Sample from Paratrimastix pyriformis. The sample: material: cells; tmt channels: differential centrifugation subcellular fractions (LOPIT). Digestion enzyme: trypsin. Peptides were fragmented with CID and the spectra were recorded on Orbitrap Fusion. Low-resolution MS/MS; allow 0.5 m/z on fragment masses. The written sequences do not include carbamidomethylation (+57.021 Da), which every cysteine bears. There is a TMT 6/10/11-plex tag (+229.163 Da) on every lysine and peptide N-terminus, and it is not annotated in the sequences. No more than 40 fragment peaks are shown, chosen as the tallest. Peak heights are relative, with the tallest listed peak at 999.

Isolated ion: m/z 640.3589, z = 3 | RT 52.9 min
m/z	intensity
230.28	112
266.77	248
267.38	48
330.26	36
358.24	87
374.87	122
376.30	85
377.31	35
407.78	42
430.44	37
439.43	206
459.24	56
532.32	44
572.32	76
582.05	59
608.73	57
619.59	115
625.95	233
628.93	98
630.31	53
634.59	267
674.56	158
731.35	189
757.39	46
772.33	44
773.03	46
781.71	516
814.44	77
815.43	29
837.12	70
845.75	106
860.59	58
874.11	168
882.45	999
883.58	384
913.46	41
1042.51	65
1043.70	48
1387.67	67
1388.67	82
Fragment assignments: y1 (376.30) | y2 (532.32) | y2 2+ (266.77) | y4 2+ (374.87) | y5 2+ (439.43) | y8 2+ (582.05) | y10 2+ (674.56) | y12 2+ (781.71) | b1 (358.24) | b2 (459.24) | b2 2+ (230.28) | b3 (572.32) | b5 (757.39) | b6 (814.44) | b6 2+ (407.78) | b7 (913.46) | b8 (1042.51) | b11 (1387.67) | y3-NH3 (630.31) | a1 (330.26) | y11 2+ or y4-NH3 (731.35) | p-H2O 3+ (634.59) | b6 13C (815.43) | b8 13C (1043.70)
Suggested sequence: QTIGQGVEETDRK
Certainty: 99%
Other contenders: nothing close
PTMs: only the fixed ones
Elemental formula: C75[13C]8H141N21[15N]2O28
Precursor error: +1.2 ppm
Share of listed intensity explained: 51%
Backbone bonds with an ion: 10 of 12
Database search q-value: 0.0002
Source protein: Pre-mRNA-processing factor 6 (PAPYR_10087, A0ABQ8U9I2)
Position in protein: 158-170
Species: Paratrimastix pyriformis
Observed mass: 1918.055 Da